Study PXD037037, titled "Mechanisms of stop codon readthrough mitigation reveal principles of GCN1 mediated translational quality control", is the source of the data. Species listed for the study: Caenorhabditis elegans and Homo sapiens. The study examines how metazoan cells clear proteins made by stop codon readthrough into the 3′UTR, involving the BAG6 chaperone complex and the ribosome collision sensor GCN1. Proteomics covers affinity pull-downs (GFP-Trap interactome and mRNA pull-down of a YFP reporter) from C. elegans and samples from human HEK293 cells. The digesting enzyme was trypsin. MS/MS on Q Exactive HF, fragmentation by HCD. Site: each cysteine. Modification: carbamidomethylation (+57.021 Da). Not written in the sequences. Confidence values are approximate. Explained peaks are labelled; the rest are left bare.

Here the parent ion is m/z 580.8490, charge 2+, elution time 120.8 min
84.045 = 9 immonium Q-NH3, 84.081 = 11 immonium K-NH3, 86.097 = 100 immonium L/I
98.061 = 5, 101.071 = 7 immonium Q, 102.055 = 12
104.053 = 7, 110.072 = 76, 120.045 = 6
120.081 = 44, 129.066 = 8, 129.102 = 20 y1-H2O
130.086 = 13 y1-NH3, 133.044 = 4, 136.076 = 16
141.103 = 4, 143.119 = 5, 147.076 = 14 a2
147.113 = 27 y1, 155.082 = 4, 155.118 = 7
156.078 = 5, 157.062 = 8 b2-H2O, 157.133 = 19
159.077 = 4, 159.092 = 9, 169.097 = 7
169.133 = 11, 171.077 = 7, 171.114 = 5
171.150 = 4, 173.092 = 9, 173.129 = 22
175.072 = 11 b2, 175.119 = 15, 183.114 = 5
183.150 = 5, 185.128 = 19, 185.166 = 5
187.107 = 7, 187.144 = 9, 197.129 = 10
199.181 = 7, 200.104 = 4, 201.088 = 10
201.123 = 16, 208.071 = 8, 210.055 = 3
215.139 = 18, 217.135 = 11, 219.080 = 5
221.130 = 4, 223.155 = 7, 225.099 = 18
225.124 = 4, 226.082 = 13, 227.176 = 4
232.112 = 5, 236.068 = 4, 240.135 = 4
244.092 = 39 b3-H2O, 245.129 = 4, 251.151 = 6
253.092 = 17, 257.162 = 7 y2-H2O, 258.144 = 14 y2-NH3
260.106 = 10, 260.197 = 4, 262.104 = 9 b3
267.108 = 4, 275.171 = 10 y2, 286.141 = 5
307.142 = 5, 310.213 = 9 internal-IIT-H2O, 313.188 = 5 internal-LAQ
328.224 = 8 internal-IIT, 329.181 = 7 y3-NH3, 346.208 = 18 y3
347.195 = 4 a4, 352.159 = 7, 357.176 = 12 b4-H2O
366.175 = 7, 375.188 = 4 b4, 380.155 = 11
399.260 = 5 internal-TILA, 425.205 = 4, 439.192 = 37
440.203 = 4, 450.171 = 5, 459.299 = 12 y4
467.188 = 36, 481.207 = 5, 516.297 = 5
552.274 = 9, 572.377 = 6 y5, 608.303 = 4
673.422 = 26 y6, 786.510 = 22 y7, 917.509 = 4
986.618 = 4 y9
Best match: SSSIITILAQK
Match confidence: very strong
Mods: none
Elemental formula: C51H93N13O17
Monoisotopic mass: 1159.6812 Da
Precursor error: +1.9 ppm
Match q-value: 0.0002